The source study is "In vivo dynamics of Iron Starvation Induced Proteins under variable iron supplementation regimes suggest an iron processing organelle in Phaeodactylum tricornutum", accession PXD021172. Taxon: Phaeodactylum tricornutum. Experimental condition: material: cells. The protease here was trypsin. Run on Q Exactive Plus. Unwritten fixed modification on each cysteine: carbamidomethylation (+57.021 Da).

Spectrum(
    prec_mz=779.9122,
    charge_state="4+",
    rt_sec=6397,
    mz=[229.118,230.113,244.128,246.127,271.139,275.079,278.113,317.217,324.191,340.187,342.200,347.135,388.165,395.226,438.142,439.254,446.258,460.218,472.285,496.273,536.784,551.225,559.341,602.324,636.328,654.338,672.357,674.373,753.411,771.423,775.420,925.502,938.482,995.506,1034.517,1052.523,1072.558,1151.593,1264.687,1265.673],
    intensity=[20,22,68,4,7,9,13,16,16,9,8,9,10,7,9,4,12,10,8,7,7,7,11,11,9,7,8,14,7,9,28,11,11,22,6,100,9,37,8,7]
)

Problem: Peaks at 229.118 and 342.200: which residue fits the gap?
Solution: Gap 113.082: leucine or isoleucine (L/I), residue mass 113.084.

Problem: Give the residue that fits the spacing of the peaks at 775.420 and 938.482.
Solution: Observed difference: 163.062. Matching residue: tyrosine (Y). Residue mass: 163.063.

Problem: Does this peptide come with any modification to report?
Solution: No modification to report.

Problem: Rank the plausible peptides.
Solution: {"EVLATTGVATFIVLYNCLVGGYTDLEGIK": "secure, 99%"}

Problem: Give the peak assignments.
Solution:
- 229.118: b2
- 275.079: int. NC
- 278.113: int. YN
- 317.217: y3
- 324.191: b3-H2O
- 342.200: b3
- 388.165: int. NCL
- 395.226: b4-H2O
- 438.142: int. YNC
- 446.258: y4
- 496.273: b5-H2O
- 551.225: int. LYNC
- 559.341: y5
- 654.338: b7-H2O
- 672.357: b7
- 674.373: y6
- 753.411: b8-H2O
- 771.423: b8
- 775.420: y7
- 925.502: b10-H2O
- 938.482: y8
- 995.506: y9
- 1034.517: y10-H2O
- 1052.523: y10
- 1072.558: b11-H2O
- 1151.593: y11
- 1264.687: y12

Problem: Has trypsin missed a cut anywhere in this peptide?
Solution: Zero missed sites.

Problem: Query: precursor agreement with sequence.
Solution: The computed m/z is 779.9111; the error is therefore +1.5 ppm.